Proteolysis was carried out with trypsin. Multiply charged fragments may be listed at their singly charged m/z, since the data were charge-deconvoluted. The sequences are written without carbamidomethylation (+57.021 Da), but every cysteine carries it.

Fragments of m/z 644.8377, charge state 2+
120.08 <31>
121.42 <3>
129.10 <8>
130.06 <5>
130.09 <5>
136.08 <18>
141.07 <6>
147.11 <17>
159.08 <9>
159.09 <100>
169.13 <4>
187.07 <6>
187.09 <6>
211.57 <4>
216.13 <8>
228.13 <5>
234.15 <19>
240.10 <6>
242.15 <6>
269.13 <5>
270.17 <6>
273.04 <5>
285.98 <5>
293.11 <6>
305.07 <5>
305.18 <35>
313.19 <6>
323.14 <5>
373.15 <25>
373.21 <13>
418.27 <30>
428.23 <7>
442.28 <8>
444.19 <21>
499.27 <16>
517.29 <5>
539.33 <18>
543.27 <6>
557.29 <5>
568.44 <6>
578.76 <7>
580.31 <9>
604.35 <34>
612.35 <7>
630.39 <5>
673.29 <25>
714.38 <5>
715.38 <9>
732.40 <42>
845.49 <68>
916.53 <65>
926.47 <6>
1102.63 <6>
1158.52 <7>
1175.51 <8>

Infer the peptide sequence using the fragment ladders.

Precursor: m/z 644.8377; charge: 2+; neutral mass: 1287.661 Da.

y ladder from the C-terminus, baseline water + proton = 19.018:
y1 147.11: +128.09 = K
y2 234.15: +87.04 = S
y3 305.18: +71.03 = A
y4 418.27: +113.09 = L/I
y5 604.35: +186.08 = W
y6 732.40: +128.05 = Q
y7 845.49: +113.09 = L/I
y8 916.53: +71.04 = A
Remaining mass between the last y ion and MH+: 372.14 = a gap (residues unknown)

Take a proton (1.007) as the start and read the b series from the N-terminus:
b? 187.07: +186.06 = perhaps W, or A + D, or E + G (order unknown)
b? 373.15: +186.08 = W
b? 444.19: +71.04 = A

Result: {186.06}WALQWLASK, incomplete where a mass is shown. Mass does not tell L from I, so L stands for either.

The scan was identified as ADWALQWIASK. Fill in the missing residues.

- AD: calculated 186.064, observed 186.06
Whole peptide: calculated 1287.661 Da, measured 1287.661.

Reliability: 99%
Annotated peaks: 159.09 is imm W, 845.49 is y7, 916.53 is y8, 732.40 is y6, 305.18 is y3, 604.35 is y5, 418.27 is y4, 373.15 is b3, 444.19 is b4, 234.15 is y2, 147.11 is y1, 499.27 is int. WALQ, 715.38 is y6-NH3, 159.08 is a2, 129.10 is y1-H2O, 216.13 is y2-H2O, 428.23 is int. LQW, 242.15 is int. LQ, 313.19 is int. ALQ, 187.07 is b2, 130.09 is y1-NH3